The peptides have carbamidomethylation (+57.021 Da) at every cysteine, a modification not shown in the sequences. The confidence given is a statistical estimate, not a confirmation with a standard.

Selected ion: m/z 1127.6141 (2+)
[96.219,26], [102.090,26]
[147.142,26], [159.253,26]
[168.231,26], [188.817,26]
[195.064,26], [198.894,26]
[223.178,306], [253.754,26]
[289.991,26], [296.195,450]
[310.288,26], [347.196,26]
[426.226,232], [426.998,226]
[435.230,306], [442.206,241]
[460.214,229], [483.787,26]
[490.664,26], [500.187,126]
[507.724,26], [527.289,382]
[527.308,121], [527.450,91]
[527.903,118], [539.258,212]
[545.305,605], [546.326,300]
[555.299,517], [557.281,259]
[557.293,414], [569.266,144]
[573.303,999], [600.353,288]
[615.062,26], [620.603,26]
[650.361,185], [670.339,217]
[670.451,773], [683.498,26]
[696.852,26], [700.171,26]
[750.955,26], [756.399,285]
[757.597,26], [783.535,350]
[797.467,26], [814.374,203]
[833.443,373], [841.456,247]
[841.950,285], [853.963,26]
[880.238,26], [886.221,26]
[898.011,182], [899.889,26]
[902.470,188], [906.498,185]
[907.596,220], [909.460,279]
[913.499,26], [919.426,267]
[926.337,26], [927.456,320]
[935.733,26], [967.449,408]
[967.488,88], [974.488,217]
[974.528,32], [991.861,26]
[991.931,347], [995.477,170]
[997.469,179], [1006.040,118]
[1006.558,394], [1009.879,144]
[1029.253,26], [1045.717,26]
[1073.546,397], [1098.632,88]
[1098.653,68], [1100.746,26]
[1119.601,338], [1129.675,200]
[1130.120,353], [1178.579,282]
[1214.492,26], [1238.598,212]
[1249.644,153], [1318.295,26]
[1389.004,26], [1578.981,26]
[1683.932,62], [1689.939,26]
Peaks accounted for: 442.206 b4-H2O, 460.214 b4, 545.305 a5, 555.299 b5-H2O, 573.303 b5, 670.451 y6, 783.535 y7, 841.456 y15 2+, 841.950 y15 2+ iso1, 898.011 y16 2+, 909.460 b8-H2O, 927.456 b8
Suggested sequence: LMQSLPQEVMEANLPSILLK - 90%
Mods: none
Chemical formula: C100H172N24O30S2
Calculated mass: 2253.2113 Da
Share of listed intensity explained: 31%
Protein match: Small subunit processome component 20 homolog (UTP20, O75691)
Location: 1830-1849
Species: Homo sapiens
Neutral mass: 2253.214 Da
Stretches of unproven order: L1-S4, P6-E8, V9-N13, P15-K20

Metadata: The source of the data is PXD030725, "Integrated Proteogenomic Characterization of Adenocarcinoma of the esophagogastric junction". The sample was taken from Homo sapiens. Experimental condition: material: esophagogastric junction tissue. enzyme=trypsin. Source instrument: autoflex.